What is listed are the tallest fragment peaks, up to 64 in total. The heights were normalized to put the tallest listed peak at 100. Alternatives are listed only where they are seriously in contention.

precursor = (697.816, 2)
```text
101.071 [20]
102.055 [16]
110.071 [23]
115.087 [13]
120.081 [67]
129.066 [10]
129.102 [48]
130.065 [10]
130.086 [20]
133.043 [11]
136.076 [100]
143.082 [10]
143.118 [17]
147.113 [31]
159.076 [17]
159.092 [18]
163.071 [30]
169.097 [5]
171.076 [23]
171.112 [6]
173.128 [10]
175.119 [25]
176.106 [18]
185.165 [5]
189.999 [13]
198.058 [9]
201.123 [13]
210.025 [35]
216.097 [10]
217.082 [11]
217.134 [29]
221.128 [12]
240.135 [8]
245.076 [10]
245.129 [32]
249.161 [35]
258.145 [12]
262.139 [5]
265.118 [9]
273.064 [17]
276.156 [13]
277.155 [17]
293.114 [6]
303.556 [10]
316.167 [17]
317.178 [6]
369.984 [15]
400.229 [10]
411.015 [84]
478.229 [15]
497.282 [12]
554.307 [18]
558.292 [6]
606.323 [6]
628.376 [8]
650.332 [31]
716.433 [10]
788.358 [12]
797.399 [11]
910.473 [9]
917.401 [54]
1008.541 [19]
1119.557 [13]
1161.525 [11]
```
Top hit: KAADDTWEPFASG
Confidence: leaning
Precursor neutral mass: 1393.617 Da
Peak assignments:
immonium F	120.081
b8	917.401
y2	163.071
immonium W	159.092
immonium E	102.055
y5	478.229
b7	788.358
b10	1161.525
y3-H2O	216.097

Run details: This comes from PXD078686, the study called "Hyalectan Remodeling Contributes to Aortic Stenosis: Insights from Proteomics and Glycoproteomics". The analysed material came from Homo sapiens. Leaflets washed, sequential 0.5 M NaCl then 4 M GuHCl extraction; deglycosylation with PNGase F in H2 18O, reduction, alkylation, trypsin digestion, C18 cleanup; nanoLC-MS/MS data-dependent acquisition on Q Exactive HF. Conditions of this sample: material: aortic valve leaflet; extract: 4 M guanidine hydrochloride extract (core matrisome), deglycosylated. Enzyme: trypsin. The measurements used Q Exactive HF as the mass spectrometer and HCD for fragmentation.